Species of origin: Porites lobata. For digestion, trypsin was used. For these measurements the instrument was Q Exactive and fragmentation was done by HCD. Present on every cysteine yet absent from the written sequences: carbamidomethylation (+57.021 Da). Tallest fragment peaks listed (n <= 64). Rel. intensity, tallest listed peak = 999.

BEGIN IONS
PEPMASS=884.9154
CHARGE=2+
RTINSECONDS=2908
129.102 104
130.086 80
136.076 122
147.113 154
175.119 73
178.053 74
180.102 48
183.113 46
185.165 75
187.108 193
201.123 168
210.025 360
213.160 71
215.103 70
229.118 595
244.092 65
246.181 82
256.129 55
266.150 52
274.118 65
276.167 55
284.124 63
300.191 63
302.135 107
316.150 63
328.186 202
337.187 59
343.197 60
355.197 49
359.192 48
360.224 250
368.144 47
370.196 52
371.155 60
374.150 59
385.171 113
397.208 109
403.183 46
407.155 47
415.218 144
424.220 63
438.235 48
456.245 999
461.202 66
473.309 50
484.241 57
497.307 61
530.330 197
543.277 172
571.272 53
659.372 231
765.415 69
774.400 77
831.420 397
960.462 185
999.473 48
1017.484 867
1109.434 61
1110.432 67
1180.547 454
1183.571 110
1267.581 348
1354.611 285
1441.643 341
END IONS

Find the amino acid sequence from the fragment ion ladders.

The 2+ precursor at m/z 884.9154 corresponds to a neutral mass of 1767.816 Da.

Start at 19.018 (water plus a proton) and follow the y series from the C-terminus:
y1 147.113: +128.095 = K
y2 246.181: +99.068 = V
y3 360.224: +114.043 = N
y4 473.309: +113.085 = L/I
y5 530.330: +57.021 = G
y6 659.372: +129.042 = E
y7 774.400: +115.028 = D
y8 831.420: +57.020 = G
y9 960.462: +129.042 = E
y10 1017.484: +57.022 = G
y11 1180.547: +163.063 = Y
y12 1267.581: +87.034 = S
y13 1354.611: +87.030 = S
y14 1441.643: +87.032 = S
Delta mass, final y ion to intact peptide (MH+): 327.18 = a gap that this step does not resolve

b series, read from the N-terminus, starting from a proton (1.007):
b2 229.118: +228.111 = a gap that fits D + L/I, or E + V, or M + P (order open)
b3 328.186: +99.068 = V
b4 415.218: +87.032 = S

Sequence with mass gaps: (228.111 Da)VSSSYGEGDEGLNVK. L is written for L/I.

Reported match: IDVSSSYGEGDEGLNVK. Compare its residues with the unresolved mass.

228.111 Da is ID, whose residues add up to 228.111.
The peptide's calculated mass is 1767.816 Da.

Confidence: confident
What each peak is:
129.102: y1-H2O
130.086: y1-NH3
136.076: imm Y
147.113: y1
187.108: VS internal
201.123: a2
215.103: DV internal
229.118: b2
244.092: GEG internal
246.181: y2
284.124: DVS-H2O internal
300.191: a3
302.135: DVS internal
328.186: b3
343.197: y3-NH3
360.224: y3
397.208: b4-H2O
407.155: YGEG internal
415.218: b4
473.309: y4
484.241: b5-H2O
530.330: y5
571.272: b6-H2O
659.372: y6
774.400: y7
831.420: y8
960.462: y9
999.473: y10-H2O
1017.484: y10
1180.547: y11
1267.581: y12
1354.611: y13
1441.643: y14